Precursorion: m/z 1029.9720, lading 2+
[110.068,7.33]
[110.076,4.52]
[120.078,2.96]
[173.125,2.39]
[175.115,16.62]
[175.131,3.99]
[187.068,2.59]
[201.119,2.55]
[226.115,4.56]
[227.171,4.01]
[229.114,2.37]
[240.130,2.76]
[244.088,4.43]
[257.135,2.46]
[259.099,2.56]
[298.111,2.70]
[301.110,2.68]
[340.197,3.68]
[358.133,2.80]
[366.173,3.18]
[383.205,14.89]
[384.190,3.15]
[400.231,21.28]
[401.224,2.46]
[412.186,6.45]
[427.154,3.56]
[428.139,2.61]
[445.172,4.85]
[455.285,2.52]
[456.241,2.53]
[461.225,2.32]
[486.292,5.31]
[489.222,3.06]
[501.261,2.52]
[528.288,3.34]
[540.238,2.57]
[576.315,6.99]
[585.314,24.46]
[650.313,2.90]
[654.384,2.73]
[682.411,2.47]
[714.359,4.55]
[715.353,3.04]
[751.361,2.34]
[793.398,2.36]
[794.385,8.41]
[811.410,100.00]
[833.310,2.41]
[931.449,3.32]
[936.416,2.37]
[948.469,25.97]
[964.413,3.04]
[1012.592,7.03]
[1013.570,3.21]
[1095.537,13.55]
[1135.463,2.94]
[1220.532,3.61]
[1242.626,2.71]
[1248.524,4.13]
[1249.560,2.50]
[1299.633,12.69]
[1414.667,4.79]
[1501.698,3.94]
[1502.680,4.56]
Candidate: LSGGGGESDGFFHPEGQPQR
Match confidence: 0.99
Theoretical neutral mass: 2057.9191 Da
Precursor error: +5.0 ppm
Backbone bonds with an ion: 12 of 19
Taxon: Homo sapiens
Precursor neutral mass: 2057.929 Da
Residues the ladder does not order: L1-S2, G3-E7, P18-R20
Labelled peaks: 400.231 (y3); 528.288 (y4); 585.314 (y5); 714.359 (y6); 811.410 (y7); 948.469 (y8); 1095.537 (y9); 1242.626 (y10); 1299.633 (y11); 650.313 (y11^2); 1414.667 (y12); 1501.698 (y13); 751.361 (y13^2); 201.119 (b2); 964.413 (b11); 1248.524 (b13); 383.205 (y3-NH3); 793.398 (y7-H2O); 794.385 (y7-NH3); 931.449 (y8-NH3); 240.130 (b3-H2O); 540.238 (b7-H2O); 936.416 (a11); 1220.532 (a13); 412.186 (PEGQ internal); 110.068 (immonium H)

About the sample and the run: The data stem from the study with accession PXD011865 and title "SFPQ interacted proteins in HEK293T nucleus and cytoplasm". The biological material was derived from Homo sapiens. The study examines how the splicing factor SFPQ supports EMCV replication, including its relocation to the cytoplasm and interaction with ribosomal proteins. Endogenous SFPQ was immunoprecipitated from nuclear and cytoplasmic fractions of HEK293T cells, and interacting proteins were identified by mass spectrometry. Sample details: strain: HEK293T; material: cytoplasmic fraction; extract: anti-SFPQ immunoprecipitation. Digest: trypsin. Instrument: LTQ Orbitrap Elite, HCD.